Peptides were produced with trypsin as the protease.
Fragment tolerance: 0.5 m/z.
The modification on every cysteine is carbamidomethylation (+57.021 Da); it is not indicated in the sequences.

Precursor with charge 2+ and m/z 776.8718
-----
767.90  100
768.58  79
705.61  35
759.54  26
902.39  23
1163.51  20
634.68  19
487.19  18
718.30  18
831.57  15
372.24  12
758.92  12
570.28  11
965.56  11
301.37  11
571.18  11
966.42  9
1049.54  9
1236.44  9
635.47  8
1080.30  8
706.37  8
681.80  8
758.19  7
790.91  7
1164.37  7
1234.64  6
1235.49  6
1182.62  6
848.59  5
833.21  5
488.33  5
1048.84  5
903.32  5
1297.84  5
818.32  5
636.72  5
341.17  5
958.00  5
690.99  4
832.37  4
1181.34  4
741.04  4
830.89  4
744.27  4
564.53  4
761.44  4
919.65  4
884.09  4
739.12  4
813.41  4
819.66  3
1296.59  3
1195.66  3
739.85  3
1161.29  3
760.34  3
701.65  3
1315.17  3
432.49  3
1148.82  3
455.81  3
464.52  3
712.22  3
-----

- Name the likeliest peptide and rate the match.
  QQTDDFLAFDAPGK
Probability correct: 99%
Runners-up: none in contention

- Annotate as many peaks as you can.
  precursor-H2O++: 767.90
y(7)+: 705.61
b(8)-NH3+: 902.39
b(10)-H2O+: 1163.51
y(5)+: 487.19
b(6)-NH3+: 718.30
b(7)-NH3+: 831.57
y(4)+: 372.24
b(5)-H2O+: 570.28
y(9)+: 965.56
y(3)+: 301.37
b(9)-NH3+: 1049.54
b(10)-H2O+ 13C: 1164.37
b(11)-H2O+: 1234.64
b(7)+: 848.59
y(5)+ 13C: 488.33
b(8)-NH3+ 13C: 903.32
b(3)-NH3+: 341.17
b(7)-NH3+ 13C: 832.37
b(8)+: 919.65
y(12)+: 1296.59
y(11)+: 1195.66

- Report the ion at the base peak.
  The identity of the m/z 767.90 peak is precursor-H2O++: the whole peptide after loss of water.